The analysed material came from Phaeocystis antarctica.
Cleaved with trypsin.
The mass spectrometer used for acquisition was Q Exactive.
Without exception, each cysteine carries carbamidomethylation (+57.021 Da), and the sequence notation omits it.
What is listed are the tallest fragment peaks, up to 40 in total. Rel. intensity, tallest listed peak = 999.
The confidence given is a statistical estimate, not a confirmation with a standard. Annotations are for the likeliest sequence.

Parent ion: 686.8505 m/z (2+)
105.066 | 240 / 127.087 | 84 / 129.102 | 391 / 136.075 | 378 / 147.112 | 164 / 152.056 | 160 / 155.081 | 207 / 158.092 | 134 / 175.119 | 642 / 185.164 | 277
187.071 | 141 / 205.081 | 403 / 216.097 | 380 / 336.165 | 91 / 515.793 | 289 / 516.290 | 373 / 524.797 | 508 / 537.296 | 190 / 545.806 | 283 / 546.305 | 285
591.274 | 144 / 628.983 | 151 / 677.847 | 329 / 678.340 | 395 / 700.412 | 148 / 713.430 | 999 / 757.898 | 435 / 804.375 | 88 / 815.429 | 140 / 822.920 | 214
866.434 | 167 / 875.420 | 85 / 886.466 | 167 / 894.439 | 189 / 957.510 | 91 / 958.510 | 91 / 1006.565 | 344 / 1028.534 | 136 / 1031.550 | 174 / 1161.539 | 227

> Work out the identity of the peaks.
175.119 -> y1 +R, 700.412 -> y7, 815.429 -> y8 +D, 886.466 -> y9 +A, 957.510 -> y10 +A, 1028.534 -> y11 +A, 216.097 -> b2 +SQ, 158.092 -> y1-NH3, 677.847 -> prec-H2O^2+, 678.340 -> prec-NH3^2+, 958.510 -> y10 M+1

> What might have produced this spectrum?
SQEAAADANVAAVR
Match probability: 90%

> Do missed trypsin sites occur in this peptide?
No site was missed.

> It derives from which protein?
Uncharacterized protein (PANT1444_LOCUS281, A0A7S0HB00), residues 34 to 47.

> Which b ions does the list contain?
b2.